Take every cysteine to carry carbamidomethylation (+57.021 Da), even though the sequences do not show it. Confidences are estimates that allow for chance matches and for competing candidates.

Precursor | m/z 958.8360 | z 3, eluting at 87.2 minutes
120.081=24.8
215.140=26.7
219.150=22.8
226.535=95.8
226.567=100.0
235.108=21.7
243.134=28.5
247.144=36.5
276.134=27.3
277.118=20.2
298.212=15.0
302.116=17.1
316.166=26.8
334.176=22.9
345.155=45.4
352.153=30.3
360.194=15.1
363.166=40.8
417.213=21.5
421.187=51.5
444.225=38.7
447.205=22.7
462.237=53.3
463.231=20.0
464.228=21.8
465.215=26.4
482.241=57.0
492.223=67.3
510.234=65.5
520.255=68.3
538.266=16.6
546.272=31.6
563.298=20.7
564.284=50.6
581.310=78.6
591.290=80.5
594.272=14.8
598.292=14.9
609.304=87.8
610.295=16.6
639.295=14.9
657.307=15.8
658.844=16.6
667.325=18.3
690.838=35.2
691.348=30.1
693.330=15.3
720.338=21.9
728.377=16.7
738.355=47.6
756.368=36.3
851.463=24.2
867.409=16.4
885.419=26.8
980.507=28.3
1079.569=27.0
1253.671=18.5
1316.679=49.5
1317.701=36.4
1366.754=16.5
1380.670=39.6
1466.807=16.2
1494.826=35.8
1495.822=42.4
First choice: ELVDTPIRVTEIQPGM(+15.99)VETEFSIVR [90%]
PTMs: oxidation on M16; Elemental formula: C126H208N32O42S; Matched intensity: 22%; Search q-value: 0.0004
Assigned peaks: 851.463 y7+, 980.507 y8+ +E, 1079.569 y9+ +V, 1380.670 y12+ +PGM(+15.99), 690.838 y12++, 1316.679 y23++, 243.134 b2+ +EL, 1253.671 b11+, 1366.754 b12+ +I, 1494.826 b13+ +Q, 482.241 y8-NH3++, 658.844 y12-CH4SO++, 867.409 y15-NH3++, 215.140 a2+, 120.081 immonium F, 1495.822 b13+ isotope

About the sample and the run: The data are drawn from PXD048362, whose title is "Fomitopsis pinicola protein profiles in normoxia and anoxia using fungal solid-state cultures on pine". The sample was obtained from Fomitopsis pinicola. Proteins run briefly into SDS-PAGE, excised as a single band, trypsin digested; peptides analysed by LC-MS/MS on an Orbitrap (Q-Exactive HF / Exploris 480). Protease: trypsin. Instrument | Orbitrap Exploris 480.